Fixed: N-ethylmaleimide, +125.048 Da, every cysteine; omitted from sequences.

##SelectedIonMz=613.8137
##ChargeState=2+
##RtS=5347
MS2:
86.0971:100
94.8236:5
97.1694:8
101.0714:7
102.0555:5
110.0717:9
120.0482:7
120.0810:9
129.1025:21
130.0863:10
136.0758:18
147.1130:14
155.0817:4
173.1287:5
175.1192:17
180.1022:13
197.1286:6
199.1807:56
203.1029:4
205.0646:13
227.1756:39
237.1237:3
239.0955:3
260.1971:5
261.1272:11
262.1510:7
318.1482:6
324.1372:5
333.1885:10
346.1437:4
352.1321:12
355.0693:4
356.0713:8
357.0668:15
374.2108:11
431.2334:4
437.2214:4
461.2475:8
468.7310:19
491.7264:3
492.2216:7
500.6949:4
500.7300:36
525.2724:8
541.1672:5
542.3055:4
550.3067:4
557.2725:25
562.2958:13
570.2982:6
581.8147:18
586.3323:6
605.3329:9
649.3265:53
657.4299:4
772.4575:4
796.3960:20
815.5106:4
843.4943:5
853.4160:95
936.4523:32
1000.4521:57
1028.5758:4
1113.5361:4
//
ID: ILM[+15.9949]GFSTQASR 99%
Chemical formula: C52H87N15O17S
Theoretical neutral mass: 1225.6125 Da
Precursor error: +0.3 ppm
Intensity explained: 75%
Bond coverage: 10 of 10
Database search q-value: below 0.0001
From protein: Drosophila dodeca-satellite protein 1 (Dp1, Q9U982)
Species: Drosophila melanogaster
Order not fixed by the main ion series: none
Peak identities: 175.1192 -> y1, 262.1510 -> y2, 333.1885 -> y3, 461.2475 -> y4, 562.2958 -> y5, 649.3265 -> y6, 796.3960 -> y7, 853.4160 -> y8, 1000.4521 -> y9, 500.7300 -> y9(2+), 1113.5361 -> y10, 557.2725 -> y10(2+), 227.1756 -> b2, 374.2108 -> b3, 431.2334 -> b4, 936.4523 -> y9-CH4SO, 468.7310 -> y9-CH4SO(2+), 491.7264 -> y9-H2O(2+), 492.2216 -> y9-NH3(2+), 525.2724 -> y10-CH4SO(2+), 199.1807 -> a2, 581.8147 -> prec-CH4SO(2+), 205.0646 -> int. M[+15.9949]G, 261.1272 -> int. LM[+15.9949], 318.1482 -> int. LM[+15.9949]G, 352.1321 -> int. M[+15.9949]GF, 86.0971 -> immonium L/I, 101.0714 -> immonium Q, 120.0810 -> immonium F
Further peaks fit a co-eluting peptide: QAGQADINVAIK (2+), giving 147.1130 -> y1, 260.1971 -> y2, 657.4299 -> y6, 772.4575 -> y7, 843.4943 -> y8, 1028.5758 -> y10

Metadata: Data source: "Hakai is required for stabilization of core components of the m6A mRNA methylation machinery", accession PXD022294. Taxonomy: Drosophila melanogaster. The sample: strain: S2R+; material: cells; genotype: control knockdown (lacZ dsRNA). Proteolytic enzyme: trypsin. Fragmentation was carried out by HCD, with Q Exactive Plus as the instrument.